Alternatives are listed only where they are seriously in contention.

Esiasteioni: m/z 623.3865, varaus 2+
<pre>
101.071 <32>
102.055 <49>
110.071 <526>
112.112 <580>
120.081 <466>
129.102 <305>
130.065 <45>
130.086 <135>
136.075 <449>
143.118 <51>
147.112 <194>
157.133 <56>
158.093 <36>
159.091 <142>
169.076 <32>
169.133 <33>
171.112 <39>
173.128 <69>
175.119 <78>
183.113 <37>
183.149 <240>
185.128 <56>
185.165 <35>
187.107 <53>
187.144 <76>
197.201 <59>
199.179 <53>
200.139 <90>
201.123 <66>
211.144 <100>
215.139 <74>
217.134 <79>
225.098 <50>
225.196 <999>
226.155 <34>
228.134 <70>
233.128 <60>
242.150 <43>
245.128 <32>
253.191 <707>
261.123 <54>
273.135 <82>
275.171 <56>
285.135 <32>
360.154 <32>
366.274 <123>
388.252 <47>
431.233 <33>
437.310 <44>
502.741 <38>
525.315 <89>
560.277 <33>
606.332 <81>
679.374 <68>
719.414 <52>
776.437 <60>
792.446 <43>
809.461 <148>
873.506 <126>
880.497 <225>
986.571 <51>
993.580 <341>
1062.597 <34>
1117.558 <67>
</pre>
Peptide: (+26.02)-LLLAANVHLGAK [85%]
Mods: an acetaldehyde adduct on the N-terminus; Share of listed intensity explained: 59%; Bonds covered: 7 of 11; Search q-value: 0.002; Source protein: Small ribosomal subunit protein uS2 (RPS0, A0AAV5QVG1); Neutral mass: 1244.758 Da; Residues whose order the peaks leave open: L1-L2, A5-V7, G10-A11
Annotated peaks: immonium H = 110.07, a1 = 112.11, y1-18 = 129.10, y1-17 = 130.09, int. LG-28 = 143.12, y1 = 147.11, int. LA-28 = 157.13, int. LG = 171.11, int. LA = 185.13, y2-18 = 200.14, y2-17 = 201.12, a2 = 225.20, int. LGA = 242.15, b2 = 253.19, y3 = 275.17, b3 = 366.27, y4 = 388.25, b4 = 437.31, y5 = 525.32, y8 = 809.46, y9 = 880.50, y10 = 993.58

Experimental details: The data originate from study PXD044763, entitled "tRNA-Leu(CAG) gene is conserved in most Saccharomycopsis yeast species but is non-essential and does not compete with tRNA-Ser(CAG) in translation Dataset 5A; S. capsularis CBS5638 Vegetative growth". Organism of origin: Saccharomycopsis capsularis. Sample conditions: strain: CBS5638; material: cells; time: 3 days (vegetative growth); medium: YPD agar. Proteolytic enzyme: trypsin. Recorded on Q Exactive. Peaks come from MaxQuant's processed lists, in which most multiply charged fragments are given as 1+.